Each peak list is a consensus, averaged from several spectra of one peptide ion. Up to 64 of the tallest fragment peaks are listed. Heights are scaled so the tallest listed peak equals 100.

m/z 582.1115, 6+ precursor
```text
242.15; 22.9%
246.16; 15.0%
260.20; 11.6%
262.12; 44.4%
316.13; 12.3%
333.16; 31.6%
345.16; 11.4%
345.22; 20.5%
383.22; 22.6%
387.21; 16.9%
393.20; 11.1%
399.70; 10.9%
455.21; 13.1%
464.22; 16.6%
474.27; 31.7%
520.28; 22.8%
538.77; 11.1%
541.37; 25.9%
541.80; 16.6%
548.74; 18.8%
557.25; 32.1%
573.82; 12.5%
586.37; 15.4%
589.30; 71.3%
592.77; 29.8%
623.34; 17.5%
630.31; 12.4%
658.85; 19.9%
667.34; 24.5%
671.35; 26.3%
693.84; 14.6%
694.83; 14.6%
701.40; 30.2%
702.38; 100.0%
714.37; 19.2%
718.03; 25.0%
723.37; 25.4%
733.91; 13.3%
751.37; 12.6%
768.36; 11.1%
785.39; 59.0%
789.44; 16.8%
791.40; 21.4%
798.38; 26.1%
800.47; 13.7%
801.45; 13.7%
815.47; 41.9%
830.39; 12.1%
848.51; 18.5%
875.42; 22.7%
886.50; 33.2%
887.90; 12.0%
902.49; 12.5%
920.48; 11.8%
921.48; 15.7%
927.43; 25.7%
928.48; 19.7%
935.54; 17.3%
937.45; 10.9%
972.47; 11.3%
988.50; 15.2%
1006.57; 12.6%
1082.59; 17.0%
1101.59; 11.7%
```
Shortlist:
#1 FNAVLC[Carbamidomethyl]NPPFHQQHALTDNVAWEMFHHAR: probable
Mods: carbamidomethylation on C6 | Elemental formula: C157H223N47O41S2 | Calculated monoisotopic mass: 3486.6251 Da | Intensity explained: 26% | Organism: Escherichia coli | Order taken from the database: F1-N2, V4-V20, A28-R29
Labelled peaks:
y2 246.16
y3 383.22
y4 520.28
y5 667.34
y6 798.38
y6 2+ 399.70
y7 927.43
y7 2+ 464.22
y8 2+ 557.25
y9 2+ 592.77
b2 262.12
b3 333.16
y7-H2O 2+ 455.21
y8-NH3 2+ 548.74
b3-NH3 316.13
b13-H2O 2+ 768.36

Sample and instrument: Species: Escherichia coli. Spectra were acquired by HCD fragmentation.